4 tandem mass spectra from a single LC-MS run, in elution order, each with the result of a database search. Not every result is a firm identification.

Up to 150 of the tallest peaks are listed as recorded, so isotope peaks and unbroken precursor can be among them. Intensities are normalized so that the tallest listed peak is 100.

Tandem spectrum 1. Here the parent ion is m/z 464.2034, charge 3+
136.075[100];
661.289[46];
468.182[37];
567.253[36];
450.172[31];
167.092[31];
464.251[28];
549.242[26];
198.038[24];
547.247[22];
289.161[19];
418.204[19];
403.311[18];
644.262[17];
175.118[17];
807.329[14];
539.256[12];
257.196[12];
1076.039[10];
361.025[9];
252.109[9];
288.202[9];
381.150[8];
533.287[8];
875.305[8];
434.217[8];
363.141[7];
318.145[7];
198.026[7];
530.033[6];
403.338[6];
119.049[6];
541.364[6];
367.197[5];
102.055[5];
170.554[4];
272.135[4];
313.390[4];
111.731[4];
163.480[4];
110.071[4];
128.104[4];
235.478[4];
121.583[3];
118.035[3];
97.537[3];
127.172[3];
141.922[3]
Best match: (cam)-HGESVYNEENR
Certainty: likely
Assigned peaks: 175.118 [y1]; 289.161 [y2]; 418.204 [y3]; 547.247 [y4]; 661.289 [y5]; 252.109 [b2]; 381.150 [b3]; 468.182 [b4]; 567.253 [b5]; 272.135 [y2-NH3]; 644.262 [y5-NH3]; 807.329 [y6-NH3]; 363.141 [b3-H2O]; 450.172 [b4-H2O]; 549.242 [b5-H2O]; 167.092 [a1]; 539.256 [a5]; 102.055 [E immonium]; 110.071 [H immonium]; 136.075 [Y immonium]

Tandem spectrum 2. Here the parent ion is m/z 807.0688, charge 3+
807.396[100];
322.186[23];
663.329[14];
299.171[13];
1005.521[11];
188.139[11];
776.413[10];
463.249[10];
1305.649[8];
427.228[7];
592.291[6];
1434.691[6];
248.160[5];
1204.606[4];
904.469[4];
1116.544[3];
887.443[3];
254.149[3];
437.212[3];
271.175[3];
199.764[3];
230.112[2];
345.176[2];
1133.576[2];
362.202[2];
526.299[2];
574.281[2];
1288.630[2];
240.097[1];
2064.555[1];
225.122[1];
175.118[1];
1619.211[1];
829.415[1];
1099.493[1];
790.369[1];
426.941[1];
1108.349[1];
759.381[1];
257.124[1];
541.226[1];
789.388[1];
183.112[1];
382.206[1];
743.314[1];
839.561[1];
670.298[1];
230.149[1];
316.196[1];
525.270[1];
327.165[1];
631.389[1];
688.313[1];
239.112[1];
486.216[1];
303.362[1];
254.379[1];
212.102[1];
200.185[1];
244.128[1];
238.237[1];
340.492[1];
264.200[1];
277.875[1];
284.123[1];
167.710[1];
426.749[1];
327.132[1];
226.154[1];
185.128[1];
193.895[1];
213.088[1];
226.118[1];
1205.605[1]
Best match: (cam)-IQQVDTDKETAQTQLAETNTK
Certainty: likely
Assigned peaks: 248.160 [y2]; 362.202 [y3]; 463.249 [y4]; 592.291 [y5]; 663.329 [y6]; 776.413 [y7]; 904.469 [y8]; 1005.521 [y9]; 1133.576 [y10]; 1204.606 [y11]; 1305.649 [y12]; 1434.691 [y13]; 299.171 [b2]; 427.228 [b3]; 526.299 [b4]; 230.149 [y2-H2O]; 345.176 [y3-NH3]; 574.281 [y5-H2O]; 759.381 [y7-NH3]; 887.443 [y8-NH3]; 1116.544 [y10-NH3]; 1288.630 [y12-NH3]; 271.175 [a2]; 185.128 [internal LA]; 212.102 [internal QT-H2O]; 230.112 [internal QT]; 244.128 [internal DK]; 257.124 [internal QQ]; 1205.605 [y11 isotope]

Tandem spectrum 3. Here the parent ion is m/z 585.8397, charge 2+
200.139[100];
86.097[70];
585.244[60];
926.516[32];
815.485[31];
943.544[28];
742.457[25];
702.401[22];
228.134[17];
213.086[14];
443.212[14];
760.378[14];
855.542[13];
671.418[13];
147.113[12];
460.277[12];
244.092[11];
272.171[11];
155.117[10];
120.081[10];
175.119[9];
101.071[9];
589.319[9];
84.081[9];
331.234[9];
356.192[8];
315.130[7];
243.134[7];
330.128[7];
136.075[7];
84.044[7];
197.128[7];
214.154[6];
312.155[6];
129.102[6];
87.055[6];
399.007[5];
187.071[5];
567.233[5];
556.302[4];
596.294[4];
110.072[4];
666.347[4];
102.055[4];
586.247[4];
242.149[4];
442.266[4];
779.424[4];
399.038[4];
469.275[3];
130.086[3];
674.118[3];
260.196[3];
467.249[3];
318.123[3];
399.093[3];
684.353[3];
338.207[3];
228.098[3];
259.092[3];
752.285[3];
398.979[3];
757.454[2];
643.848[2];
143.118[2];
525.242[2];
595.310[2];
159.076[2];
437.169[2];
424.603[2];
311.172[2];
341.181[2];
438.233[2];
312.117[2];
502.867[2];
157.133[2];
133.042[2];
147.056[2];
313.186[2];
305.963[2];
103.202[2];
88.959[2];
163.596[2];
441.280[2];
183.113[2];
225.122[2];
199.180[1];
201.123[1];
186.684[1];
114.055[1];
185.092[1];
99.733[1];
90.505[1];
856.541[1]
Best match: (cam)-GLQLLEEAIK
Certainty: likely
Assigned peaks: 147.113 [y1]; 260.196 [y2]; 331.234 [y3]; 460.277 [y4]; 589.319 [y5]; 702.401 [y6]; 815.485 [y7]; 943.544 [y8]; 228.134 [b2]; 356.192 [b3]; 469.275 [b4]; 129.102 [y1-H2O]; 130.086 [y1-NH3]; 442.266 [y4-H2O]; 926.516 [y8-NH3]; 87.055 [a1]; 200.139 [a2]; 441.280 [a4]; 214.154 [internal LQ-CO]; 225.122 [internal LE-H2O]; 242.149 [internal LQ]; 243.134 [internal LE]; 259.092 [internal EE]; 312.117 [internal EEA-H2O]; 330.128 [internal EEA]; 443.212 [internal LEEA]; 84.044 [E-H2O immonium]; 84.081 [K-NH3 immonium]; 86.097 [L/I immonium]; 101.071 [Q immonium]; 102.055 [E immonium]

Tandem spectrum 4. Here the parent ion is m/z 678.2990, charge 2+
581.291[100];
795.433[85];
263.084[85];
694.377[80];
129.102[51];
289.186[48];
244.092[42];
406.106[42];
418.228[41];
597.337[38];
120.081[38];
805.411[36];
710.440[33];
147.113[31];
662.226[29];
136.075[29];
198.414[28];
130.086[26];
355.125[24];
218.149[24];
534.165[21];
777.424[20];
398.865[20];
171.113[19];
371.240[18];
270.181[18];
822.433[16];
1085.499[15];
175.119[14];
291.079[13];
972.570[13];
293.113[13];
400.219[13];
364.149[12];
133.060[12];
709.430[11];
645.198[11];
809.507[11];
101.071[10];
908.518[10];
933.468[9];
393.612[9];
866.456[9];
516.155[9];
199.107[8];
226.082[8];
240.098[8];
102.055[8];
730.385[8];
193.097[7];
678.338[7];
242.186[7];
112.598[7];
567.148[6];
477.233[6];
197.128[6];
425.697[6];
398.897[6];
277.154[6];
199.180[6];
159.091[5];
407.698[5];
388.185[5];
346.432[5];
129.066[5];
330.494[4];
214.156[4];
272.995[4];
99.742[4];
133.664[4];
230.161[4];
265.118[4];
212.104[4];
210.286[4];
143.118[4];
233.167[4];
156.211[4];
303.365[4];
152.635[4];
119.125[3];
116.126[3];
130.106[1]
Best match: C(pyrocam)FDQQLYEAAK
Certainty: likely
Assigned peaks: 147.113 [y1]; 218.149 [y2]; 289.186 [y3]; 418.228 [y4]; 581.291 [y5]; 694.377 [y6]; 822.433 [y7]; 291.079 [b2]; 406.106 [b3]; 534.165 [b4]; 662.226 [b5]; 129.102 [y1-H2O]; 130.086 [y1-NH3]; 400.219 [y4-H2O]; 805.411 [y7-NH3]; 933.468 [y8-NH3]; 516.155 [b4-H2O]; 645.198 [b5-NH3]; 263.084 [a2]; 244.092 [internal DQ]; 265.118 [internal YE-CO]; 277.154 [internal LY]; 293.113 [internal YE]; 364.149 [internal YEA]; 477.233 [internal LYEA]; 101.071 [Q immonium]; 102.055 [E immonium]; 120.081 [F immonium]; 136.075 [Y immonium]; 130.106 [y1-H2O isotope]

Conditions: organism=Schistosoma mansoni. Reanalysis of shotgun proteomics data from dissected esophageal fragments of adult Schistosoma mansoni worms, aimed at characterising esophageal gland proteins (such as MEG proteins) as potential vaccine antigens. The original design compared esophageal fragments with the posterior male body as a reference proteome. Sample details: material: esophageal fragment of adult worm; time: adult, 45 days after mouse infection. Cleavage enzyme: trypsin. Data acquired on Q Exactive HF.